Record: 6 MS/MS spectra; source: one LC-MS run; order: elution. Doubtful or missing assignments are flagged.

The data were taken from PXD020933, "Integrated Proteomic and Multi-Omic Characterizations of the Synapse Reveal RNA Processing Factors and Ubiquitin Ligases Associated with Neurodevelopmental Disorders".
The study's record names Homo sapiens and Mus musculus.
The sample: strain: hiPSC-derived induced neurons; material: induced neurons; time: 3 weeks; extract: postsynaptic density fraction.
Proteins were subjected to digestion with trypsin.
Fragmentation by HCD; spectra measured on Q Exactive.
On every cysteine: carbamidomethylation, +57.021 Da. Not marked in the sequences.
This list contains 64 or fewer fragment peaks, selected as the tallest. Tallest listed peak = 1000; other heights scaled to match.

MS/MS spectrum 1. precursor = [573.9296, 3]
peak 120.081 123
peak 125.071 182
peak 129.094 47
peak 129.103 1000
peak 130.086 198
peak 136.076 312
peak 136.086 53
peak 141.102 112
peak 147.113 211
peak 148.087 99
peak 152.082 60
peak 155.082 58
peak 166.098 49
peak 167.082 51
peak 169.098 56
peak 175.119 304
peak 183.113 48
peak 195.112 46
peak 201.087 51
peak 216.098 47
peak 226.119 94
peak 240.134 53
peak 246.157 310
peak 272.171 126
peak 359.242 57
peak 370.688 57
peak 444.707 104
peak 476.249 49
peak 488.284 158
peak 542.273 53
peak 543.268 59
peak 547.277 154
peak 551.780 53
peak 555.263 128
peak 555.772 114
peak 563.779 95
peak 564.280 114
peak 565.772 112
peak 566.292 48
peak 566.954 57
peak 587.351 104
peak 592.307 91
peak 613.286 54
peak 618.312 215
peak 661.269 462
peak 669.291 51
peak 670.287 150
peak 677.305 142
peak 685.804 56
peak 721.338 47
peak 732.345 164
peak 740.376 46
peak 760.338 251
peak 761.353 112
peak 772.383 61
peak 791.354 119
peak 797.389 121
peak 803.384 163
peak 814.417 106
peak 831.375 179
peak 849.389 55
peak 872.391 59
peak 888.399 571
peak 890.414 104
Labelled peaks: -
Interpretation: no confident match
Measured neutral mass: 1718.767 Da

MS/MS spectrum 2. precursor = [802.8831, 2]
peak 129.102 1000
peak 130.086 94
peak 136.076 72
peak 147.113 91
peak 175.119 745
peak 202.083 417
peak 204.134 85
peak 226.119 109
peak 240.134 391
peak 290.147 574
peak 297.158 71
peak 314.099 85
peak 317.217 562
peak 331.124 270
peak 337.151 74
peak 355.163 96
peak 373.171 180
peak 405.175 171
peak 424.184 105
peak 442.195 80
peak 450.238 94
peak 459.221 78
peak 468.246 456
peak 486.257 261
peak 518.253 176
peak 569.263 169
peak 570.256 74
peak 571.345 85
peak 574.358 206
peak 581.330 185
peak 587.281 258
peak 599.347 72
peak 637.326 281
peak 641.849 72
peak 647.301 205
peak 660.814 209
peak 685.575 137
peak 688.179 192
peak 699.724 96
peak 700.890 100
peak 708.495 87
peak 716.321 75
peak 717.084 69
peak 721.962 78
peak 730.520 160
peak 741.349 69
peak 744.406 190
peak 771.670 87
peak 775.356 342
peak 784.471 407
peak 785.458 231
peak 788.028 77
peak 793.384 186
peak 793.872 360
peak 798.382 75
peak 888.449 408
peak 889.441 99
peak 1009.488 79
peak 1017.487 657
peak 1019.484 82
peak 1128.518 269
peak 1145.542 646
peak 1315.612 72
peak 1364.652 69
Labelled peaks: -
Interpretation: unidentified
Measured neutral mass: 1603.752 Da

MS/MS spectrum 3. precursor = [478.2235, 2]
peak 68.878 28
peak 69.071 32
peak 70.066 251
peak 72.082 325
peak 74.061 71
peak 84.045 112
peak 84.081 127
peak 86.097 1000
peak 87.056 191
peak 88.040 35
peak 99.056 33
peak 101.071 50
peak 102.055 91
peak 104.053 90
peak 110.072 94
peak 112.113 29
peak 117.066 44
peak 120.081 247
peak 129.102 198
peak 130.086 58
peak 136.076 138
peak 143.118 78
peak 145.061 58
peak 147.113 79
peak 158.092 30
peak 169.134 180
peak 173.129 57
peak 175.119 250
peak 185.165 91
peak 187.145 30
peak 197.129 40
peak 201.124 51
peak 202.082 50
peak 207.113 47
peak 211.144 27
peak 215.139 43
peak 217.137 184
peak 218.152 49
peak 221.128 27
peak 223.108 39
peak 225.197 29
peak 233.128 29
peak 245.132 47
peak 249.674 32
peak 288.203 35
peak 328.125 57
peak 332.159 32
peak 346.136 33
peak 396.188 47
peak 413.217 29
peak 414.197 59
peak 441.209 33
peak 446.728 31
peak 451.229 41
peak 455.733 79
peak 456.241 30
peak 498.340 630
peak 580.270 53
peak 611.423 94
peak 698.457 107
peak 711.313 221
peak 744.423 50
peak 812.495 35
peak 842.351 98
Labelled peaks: 175.12: y1, 451.23: y3, 580.27: y4, 711.31: y5, 842.35: y6, 245.13: b2, 158.09: y1-NH3, 217.14: a2, 84.05: immonium E-H2O, 86.10: immonium L/I, 102.06: immonium E, 104.05: immonium M, 120.08: immonium F
Interpretation: IMMEFER
Match confidence: 80%
Could also be: none
Measured neutral mass: 954.432 Da
Likely interfering peptide: GSNSLPLLR (2+, m/z 478.78): 145.06: b2, 288.20: y2, 346.14: b4, 498.34: y4, 611.42: y5, 698.46: y6, 812.50: y7

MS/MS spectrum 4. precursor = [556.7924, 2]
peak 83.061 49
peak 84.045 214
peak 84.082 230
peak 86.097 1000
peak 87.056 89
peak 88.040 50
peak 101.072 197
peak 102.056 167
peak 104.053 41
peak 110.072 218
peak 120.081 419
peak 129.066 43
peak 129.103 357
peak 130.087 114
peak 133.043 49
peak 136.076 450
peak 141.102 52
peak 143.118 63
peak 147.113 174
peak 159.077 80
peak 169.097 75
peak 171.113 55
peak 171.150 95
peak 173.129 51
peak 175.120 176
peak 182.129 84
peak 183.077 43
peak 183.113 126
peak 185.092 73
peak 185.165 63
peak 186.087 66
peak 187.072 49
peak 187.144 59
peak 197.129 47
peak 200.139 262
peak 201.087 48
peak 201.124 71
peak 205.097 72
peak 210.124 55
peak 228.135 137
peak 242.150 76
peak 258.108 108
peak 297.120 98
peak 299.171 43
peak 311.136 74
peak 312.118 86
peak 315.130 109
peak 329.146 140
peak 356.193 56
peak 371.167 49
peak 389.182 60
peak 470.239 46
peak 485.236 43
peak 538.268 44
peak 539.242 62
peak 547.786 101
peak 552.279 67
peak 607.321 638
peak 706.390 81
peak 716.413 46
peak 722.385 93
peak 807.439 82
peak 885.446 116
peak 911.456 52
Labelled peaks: 147.11: y1, 552.28: y5, 722.39: y7, 885.45: y8, 228.14: b2, 129.10: y1-H2O, 130.09: y1-NH3, 210.12: b2-H2O, 101.07: a1, 200.14: a2, 547.79: p-H2O++, 84.05: immonium Q-NH3, 84.08: immonium K-NH3, 86.10: immonium L/I, 87.06: immonium N, 120.08: immonium F, 136.08: immonium Y
Interpretation: QVYGLNFGSK
Match confidence: 65%
Could also be: none
Measured neutral mass: 1111.570 Da

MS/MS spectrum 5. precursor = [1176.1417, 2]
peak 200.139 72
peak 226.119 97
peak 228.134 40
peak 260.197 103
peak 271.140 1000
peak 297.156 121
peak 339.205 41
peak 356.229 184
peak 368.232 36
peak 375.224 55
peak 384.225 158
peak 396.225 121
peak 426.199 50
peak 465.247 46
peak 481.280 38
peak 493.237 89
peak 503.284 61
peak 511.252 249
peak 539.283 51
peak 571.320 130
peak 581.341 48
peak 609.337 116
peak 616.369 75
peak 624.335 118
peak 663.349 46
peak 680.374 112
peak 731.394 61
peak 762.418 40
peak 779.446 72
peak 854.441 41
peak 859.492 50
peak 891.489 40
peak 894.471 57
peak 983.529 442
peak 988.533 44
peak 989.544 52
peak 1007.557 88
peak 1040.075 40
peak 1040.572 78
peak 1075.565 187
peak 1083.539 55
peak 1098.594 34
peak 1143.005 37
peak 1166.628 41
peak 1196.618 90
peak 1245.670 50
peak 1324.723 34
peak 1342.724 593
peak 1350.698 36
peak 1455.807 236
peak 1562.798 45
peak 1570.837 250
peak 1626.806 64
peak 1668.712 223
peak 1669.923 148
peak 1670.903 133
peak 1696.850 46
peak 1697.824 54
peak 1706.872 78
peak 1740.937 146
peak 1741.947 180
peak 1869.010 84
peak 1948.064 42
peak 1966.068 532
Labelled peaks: -
Interpretation: no confident match
Measured neutral mass: 2350.269 Da

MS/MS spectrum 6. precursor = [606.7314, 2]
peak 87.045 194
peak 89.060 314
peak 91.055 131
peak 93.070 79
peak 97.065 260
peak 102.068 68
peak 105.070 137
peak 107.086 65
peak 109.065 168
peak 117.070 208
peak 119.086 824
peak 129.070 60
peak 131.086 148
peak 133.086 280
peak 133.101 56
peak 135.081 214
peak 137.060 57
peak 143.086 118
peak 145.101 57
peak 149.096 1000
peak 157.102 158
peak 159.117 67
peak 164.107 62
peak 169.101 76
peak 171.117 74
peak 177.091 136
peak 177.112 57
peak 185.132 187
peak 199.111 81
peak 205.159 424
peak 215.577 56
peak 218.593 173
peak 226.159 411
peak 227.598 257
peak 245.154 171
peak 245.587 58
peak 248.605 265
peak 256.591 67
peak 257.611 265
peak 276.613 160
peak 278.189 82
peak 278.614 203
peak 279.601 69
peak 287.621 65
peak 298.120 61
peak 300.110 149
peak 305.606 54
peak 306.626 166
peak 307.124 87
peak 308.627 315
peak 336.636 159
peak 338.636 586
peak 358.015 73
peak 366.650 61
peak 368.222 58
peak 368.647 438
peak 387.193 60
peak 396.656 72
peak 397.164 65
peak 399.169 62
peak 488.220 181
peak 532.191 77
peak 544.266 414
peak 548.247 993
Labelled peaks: -
Interpretation: unidentified
Measured neutral mass: 1211.448 Da